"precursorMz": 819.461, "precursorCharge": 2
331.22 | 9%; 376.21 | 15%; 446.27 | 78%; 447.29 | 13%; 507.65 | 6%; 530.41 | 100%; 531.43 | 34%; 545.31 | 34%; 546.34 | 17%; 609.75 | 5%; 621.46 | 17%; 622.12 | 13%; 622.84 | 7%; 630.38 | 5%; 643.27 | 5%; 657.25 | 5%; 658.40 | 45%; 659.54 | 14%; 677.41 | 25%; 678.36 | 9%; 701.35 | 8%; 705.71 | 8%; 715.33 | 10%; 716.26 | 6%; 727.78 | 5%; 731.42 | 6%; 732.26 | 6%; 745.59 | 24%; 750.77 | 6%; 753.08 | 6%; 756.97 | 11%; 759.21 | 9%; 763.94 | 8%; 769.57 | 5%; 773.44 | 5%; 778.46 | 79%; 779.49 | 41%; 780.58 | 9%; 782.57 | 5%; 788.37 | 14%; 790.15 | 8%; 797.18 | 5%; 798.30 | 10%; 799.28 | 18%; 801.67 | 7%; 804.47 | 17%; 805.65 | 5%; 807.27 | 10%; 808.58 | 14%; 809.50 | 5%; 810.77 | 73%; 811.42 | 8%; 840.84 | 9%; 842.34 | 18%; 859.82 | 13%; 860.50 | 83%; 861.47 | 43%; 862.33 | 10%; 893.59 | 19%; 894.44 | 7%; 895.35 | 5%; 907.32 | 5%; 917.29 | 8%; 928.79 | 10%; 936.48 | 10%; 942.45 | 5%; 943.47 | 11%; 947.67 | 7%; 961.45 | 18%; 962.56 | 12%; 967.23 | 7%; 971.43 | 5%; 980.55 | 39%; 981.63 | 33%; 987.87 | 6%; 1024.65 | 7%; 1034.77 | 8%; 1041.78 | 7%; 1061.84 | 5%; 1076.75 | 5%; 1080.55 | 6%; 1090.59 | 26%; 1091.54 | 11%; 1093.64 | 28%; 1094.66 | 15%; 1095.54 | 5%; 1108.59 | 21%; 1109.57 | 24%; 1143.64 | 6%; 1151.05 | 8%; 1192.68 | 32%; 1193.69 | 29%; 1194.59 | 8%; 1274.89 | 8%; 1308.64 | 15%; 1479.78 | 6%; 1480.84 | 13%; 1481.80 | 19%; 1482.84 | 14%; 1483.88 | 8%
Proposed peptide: (tmt)-TDVISDTFPGK(tmt)
Match confidence: 99%
Theoretical neutral mass: 1636.9078 Da; Backbone bonds with an ion: 9 of 10; Protein match: Uncharacterized protein KIAA1671 (KIAA1671, Q9BY89); Protein positions: 1179-1189; Organism: Homo sapiens; Residues whose order the peaks leave open: P9-G10
Matched peaks:
mz,ion
331.22,b(1)
376.21,y(1)
446.27,b(2)
530.41,y(3)
531.43,y(3) iso1
545.31,b(3)
630.38,a(4)
658.40,b(4)
659.54,b(4) iso1
677.41,y(4)
678.36,y(4) iso1
745.59,b(5)
778.46,y(5)
779.49,y(5) iso1
810.77,precursor-H2O++
860.50,b(6)
861.47,b(6) iso1
893.59,y(6)
894.44,y(6) iso1
943.47,b(7)-H2O
961.45,b(7)
980.55,y(7)
1090.59,b(8)-H2O
1091.54,b(8)-H2O iso1
1093.64,y(8)
1094.66,y(8) iso1
1108.59,b(8)
1192.68,y(9)
1193.69,y(9) iso1

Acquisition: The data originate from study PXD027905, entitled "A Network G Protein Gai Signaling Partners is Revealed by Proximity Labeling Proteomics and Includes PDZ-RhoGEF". The sample originates from Homo sapiens. Cleavage enzyme: trypsin. MS instrument: Orbitrap Fusion | fragmentation: CID. MS2 resolution: low (0.5 m/z tolerance).